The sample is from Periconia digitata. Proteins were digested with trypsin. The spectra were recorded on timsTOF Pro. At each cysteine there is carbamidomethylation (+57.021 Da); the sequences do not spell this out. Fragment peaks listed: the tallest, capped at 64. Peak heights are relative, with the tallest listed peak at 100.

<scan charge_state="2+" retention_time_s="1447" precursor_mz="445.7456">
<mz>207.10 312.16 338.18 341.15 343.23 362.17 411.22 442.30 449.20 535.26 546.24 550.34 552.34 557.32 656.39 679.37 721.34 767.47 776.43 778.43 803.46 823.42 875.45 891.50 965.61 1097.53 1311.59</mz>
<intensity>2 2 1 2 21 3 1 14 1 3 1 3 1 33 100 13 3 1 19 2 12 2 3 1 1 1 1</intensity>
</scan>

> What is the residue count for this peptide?
It has 8 residues.

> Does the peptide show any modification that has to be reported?
Nope.

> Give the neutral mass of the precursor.
Mass (neutral) 889.477 Da, computed as (m/z − 1.00728) × 2.

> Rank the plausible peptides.
SFVDVPVK (prob. 0.99)

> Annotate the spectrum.
343.23  y3
362.17  int FVD
411.22  int VDVP
442.30  y4
449.20  b4
557.32  y5
656.39  y6
803.46  y7

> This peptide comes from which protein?
Glycolipid transfer protein domain-containing protein (PDIGIT_LOCUS157, A0A9W4TZ33), residues 11 to 18.

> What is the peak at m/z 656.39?
At m/z 656.39: y6, corresponding to the last 6 residues (VDVPVK), charge 1+.

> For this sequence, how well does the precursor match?
Taking 445.7527 as the calculated m/z, the error equals -16.0 ppm.

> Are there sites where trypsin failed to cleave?
No.